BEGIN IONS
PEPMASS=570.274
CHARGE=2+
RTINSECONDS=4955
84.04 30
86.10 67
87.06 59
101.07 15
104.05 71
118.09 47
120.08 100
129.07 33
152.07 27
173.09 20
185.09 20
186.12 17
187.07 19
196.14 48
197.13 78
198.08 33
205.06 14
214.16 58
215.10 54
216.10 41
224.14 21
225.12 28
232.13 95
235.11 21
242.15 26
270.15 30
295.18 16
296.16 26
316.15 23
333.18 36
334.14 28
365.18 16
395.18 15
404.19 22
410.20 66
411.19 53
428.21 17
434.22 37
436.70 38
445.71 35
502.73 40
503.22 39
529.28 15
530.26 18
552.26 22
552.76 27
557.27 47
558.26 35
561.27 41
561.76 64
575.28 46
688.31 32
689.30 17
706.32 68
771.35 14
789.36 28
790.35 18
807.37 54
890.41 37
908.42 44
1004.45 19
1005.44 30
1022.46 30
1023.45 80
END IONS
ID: QIADFMTTNV
Match probability: 0.99
Formula: C49H78N12O17S; Theoretical neutral mass: 1138.5329 Da; Bonds covered: 7 of 9; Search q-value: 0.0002; Source protein: Alpha-adducin (ADD1, P35611); Position in protein: 93-102; Neutral mass: 1138.533 Da
Annotation: immonium F (120.08) | y2 (232.13) | immonium M (104.05) | b6 (706.32) | immonium L/I (86.10) | b4-H2O (410.20) | precursor-NH3 2+ (561.76) | immonium N (87.06) | a2 (214.16) | b7 (807.37) | y2-NH3 (215.10) | b4-NH3 (411.19) | b5-H2O (557.27) | y1 (118.09) | b5 (575.28) | b8 (908.42) | int(TN) (216.10) | precursor-H2O 2+ (561.27) | y4 (434.22) | b8-H2O (890.41) | y3 (333.18) | b5-NH3 (558.26) | b6-H2O (688.31) | immonium Q-NH3 (84.04) | b9-NH3 (1005.44) | b9 (1022.46) | b7-H2O (789.36) | int(ADF) (334.14) | b2-NH3 (225.12) | b2 (242.15) | b3-NH3 (296.16) | y3-NH3 (316.15) | b2-H2O (224.14) | int(AD) (187.07) | b9-H2O (1004.45) | b4 (428.21) | b6-NH3 (689.30) | b3-H2O (295.18) | a1 (101.07)

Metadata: Sampled organism(s): Homo sapiens. Sample conditions: run type: fraction series; strain: SK-N-MC expressing HLA-A*02:01; material: cells; health: Ewing sarcoma; treatment: interferon gamma; dose: 100 IU/mL; time: 24 h; extract: HLA class I peptides (bb7.2 immunoprecipitation); fraction: 2. The peptides were not produced by a protease digestion step. Fragment spectra were generated by HCD and measured on Orbitrap Fusion.